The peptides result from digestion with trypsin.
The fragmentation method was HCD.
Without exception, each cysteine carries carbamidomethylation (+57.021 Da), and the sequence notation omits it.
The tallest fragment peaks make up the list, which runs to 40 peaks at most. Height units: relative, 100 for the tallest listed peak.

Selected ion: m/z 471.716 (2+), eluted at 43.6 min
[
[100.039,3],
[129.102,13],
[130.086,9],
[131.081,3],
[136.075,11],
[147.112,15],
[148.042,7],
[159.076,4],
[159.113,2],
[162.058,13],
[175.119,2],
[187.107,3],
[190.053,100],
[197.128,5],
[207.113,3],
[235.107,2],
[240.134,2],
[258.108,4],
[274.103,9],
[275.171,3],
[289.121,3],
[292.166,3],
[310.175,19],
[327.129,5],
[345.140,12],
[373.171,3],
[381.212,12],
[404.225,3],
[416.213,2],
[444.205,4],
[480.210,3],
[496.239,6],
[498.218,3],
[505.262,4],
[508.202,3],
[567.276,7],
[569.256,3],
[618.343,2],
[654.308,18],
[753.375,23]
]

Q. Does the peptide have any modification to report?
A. Yes, it has acetylation on the N-terminus and oxidation on M1.

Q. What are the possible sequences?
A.
- [Acetyl]-M[Oxidation]VSADAYK - almost certain

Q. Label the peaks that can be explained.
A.
y1	147.112
y2	310.175
y3	381.212
y4	496.239
y5	567.276
y6	654.308
y7	753.375
b1	190.053
b2	289.121
y1-H2O	129.102
y1-NH3	130.086
y2-H2O	292.166
b5-CH4SO	498.218
b6-CH4SO	569.256
a1	162.058
int. SA-CO	131.081
int. SA	159.076
int. VS-CO	159.113
int. VS	187.107
int. AY-CO	207.113
int. AY	235.107
int. ADA	258.108
int. SAD	274.103
int. SADA	345.140
int. VSAD	373.171
immonium Y	136.075